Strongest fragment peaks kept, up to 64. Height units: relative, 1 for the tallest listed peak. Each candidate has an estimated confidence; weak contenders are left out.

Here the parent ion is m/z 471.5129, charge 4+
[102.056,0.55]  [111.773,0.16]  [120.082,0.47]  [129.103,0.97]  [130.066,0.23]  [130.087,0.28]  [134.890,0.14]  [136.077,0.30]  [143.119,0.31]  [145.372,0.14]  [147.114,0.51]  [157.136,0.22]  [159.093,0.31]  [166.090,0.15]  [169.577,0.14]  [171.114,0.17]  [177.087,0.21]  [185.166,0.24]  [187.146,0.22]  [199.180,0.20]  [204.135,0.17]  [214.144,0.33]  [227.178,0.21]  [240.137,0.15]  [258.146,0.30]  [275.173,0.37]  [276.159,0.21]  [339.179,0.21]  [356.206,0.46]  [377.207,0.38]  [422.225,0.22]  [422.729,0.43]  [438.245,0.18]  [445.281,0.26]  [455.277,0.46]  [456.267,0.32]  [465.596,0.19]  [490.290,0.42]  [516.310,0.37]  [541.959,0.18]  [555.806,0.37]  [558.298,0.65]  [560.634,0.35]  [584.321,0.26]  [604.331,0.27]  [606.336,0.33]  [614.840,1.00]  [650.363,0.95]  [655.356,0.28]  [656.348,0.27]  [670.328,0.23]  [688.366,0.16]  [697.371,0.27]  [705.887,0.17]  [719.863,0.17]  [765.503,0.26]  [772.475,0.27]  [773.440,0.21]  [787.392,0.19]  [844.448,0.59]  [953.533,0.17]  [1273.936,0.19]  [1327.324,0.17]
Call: QRAVEALARDPWLTEK (confidence 0.99)
PTMs: none
Error: +8.7 ppm
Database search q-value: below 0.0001
Protein match: Uncharacterized protein (C3Y92_07960, A0A4P6HPR6)
Position in protein: 197-212
Observed mass: 1882.022 Da
Explained peaks:
- imm. E, 102.056
- y1-H2O, 129.103
- y2-NH3²⁺, 130.066
- y1-NH3, 130.087
- int(AV-CO), 143.119
- y1, 147.114
- imm. W, 159.093
- int(AV), 171.114
- y2-H2O, 258.146
- y2, 276.159
- b3-NH3, 339.179
- b3, 356.206
- y3, 377.207
- b4-NH3, 438.245
- b4, 455.277
- y4, 490.290
- b10²⁺, 555.806
- y9²⁺, 558.298
- b5, 584.321
- b11²⁺, 604.331
- y10-NH3²⁺, 606.336
- y10²⁺, 614.840
- y11²⁺, 650.363
- b6, 655.356
- b12-H2O²⁺, 688.366
- b12²⁺, 697.371
- y12-H2O²⁺, 705.887

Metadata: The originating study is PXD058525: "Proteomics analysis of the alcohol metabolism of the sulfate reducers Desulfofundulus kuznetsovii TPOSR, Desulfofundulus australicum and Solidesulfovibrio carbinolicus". Conditions of this sample: material: cells; genotype: wild type; treatment: electron donor: ethanol; dose: 20 mM; medium: sulfate basal medium with cobalt and vitamin B12; time: mid-exponential phase. Enzyme: trypsin. Acquisition: HCD on Orbitrap Exploris 480.